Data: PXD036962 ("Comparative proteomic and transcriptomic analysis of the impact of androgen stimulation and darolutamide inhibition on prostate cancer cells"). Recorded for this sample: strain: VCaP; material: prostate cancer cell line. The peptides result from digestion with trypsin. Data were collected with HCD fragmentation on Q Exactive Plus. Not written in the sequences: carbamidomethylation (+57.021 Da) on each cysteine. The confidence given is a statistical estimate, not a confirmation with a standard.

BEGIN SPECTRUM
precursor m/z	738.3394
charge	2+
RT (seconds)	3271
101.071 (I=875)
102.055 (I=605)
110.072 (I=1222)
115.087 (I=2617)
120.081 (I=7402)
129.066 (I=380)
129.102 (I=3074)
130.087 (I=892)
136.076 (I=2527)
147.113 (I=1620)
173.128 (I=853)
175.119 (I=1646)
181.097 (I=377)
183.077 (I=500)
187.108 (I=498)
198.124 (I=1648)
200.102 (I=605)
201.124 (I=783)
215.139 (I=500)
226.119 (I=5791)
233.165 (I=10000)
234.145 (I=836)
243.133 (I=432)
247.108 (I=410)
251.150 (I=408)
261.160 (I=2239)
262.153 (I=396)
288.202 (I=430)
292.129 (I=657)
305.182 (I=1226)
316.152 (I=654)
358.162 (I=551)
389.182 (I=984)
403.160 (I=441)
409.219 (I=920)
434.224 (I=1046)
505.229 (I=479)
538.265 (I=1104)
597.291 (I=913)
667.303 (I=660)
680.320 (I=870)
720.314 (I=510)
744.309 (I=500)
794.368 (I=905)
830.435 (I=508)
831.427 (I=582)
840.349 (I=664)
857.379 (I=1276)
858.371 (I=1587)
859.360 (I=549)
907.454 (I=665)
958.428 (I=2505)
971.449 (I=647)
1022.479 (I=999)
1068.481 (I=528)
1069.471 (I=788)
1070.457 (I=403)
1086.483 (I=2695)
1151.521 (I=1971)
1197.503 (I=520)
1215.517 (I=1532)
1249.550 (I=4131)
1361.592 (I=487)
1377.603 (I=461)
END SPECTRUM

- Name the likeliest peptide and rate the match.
  FIEDLNM(ox)YEASK
Estimated confidence: 0.99

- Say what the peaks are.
    147.113 y1+
  234.145 y2+
  305.182 y3+
  434.224 y4+
  597.291 y5+
  858.371 y7+
  971.449 y8+
  1086.483 y9+
  1215.517 y10+
  261.160 b2+
  505.229 b4+
  129.102 y1-H2O+
  130.087 y1-NH3+
  794.368 y7-CH4SO+
  840.349 y7-H2O+
  907.454 y8-CH4SO+
  1022.479 y9-CH4SO+
  1151.521 y10-CH4SO+
  1197.503 y10-H2O+
  233.165 a2+
  215.139 IE-CO internal
  243.133 IE internal
  358.162 IED internal
  102.055 imm. E
  120.081 imm. F
  136.076 imm. Y

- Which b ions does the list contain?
  b2 and b4.

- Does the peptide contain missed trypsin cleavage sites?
  Zero missed sites.